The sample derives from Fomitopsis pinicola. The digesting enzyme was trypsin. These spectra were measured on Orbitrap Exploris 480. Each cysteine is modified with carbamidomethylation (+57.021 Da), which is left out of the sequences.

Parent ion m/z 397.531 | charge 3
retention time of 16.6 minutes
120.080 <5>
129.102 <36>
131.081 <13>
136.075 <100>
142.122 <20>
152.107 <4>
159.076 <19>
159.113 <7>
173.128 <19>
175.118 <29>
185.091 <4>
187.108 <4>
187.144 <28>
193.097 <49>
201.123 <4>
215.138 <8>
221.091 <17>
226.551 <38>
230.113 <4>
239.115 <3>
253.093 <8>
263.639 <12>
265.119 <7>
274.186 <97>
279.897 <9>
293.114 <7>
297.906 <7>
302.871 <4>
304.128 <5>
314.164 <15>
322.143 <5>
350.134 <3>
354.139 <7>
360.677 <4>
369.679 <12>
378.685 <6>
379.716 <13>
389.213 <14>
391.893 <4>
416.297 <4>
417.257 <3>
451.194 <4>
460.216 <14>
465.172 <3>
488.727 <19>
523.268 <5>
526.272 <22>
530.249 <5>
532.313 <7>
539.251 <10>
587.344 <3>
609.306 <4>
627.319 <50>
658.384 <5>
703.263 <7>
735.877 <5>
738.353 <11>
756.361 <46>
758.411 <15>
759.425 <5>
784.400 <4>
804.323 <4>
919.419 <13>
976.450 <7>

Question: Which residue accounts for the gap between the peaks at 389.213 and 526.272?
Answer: The match is histidine (H): gap 137.059, residue mass 137.059.

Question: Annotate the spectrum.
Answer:
175.118  y1
274.186  y2
389.213  y3
526.272  y4
263.639  y4^2
627.319  y5
314.164  y5^2
756.361  y6
378.685  y6^2
919.419  y7
460.216  y7^2
976.450  y8
488.727  y8^2
539.251  y9^2
215.138  b2
609.306  y5-H2O
738.353  y6-H2O
369.679  y6-H2O^2
530.249  y9-H2O^2
187.144  a2
131.081  int TG-CO
159.076  int TG
193.097  int GY-CO
221.091  int GY
239.115  int TH
253.093  int HD
265.119  int YE-CO
293.114  int YE
350.134  int GYE
354.139  int THD
136.075  Imm-Y

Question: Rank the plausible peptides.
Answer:
1. ITGYETHDVR: 0.99

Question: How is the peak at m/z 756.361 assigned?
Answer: Peak at m/z 756.361, assigned y6: the last 6 residues (ETHDVR), charge 1+.